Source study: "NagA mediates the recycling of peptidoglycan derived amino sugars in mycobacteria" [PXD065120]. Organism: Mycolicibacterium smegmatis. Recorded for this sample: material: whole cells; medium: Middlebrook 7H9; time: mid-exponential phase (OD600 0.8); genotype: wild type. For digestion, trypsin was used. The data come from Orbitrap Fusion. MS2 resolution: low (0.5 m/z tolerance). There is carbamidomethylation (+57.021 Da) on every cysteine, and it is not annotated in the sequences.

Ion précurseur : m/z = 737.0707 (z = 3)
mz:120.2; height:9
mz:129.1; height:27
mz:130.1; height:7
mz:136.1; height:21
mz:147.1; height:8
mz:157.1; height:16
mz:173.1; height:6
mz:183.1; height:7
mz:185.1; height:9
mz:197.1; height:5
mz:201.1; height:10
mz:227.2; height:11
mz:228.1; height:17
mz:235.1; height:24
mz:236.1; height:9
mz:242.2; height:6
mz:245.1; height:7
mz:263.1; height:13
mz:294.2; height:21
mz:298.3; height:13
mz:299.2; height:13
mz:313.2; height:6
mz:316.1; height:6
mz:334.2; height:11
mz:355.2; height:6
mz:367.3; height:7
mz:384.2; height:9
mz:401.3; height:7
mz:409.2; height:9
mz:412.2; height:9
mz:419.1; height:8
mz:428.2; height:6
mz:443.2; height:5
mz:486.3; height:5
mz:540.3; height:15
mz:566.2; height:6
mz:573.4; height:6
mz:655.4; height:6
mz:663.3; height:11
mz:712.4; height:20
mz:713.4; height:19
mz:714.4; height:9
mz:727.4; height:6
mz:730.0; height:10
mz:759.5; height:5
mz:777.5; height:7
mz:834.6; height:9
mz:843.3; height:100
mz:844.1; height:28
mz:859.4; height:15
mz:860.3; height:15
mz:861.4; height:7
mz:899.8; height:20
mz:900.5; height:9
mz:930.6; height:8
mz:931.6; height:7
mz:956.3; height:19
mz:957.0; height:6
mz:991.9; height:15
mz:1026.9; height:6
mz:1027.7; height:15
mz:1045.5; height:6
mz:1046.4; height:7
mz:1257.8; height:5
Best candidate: GVAALLPEAIEAFAEGLERPR (probable)
Chemical formula: C99H161N27O30; Precursor mass error: +0.0 ppm; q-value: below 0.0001; Residues whose order the peaks leave open: G1-V2, P7-E8, A9-E11, A12-E15, G16-E18, R19-R21
Assignments: 428.2: y3+, 727.4: y6+, 573.4: y10++, 730.0: y13++, 843.3: y15++, 899.8: y16++, 956.3: y17++, 991.9: y18++, 1026.9: y19++, 157.1: b2+, 228.1: b3+, 299.2: b4+, 412.2: b5+, 540.3: y4-NH3+, 129.1: a2+, 384.2: a5+, 120.2: imm F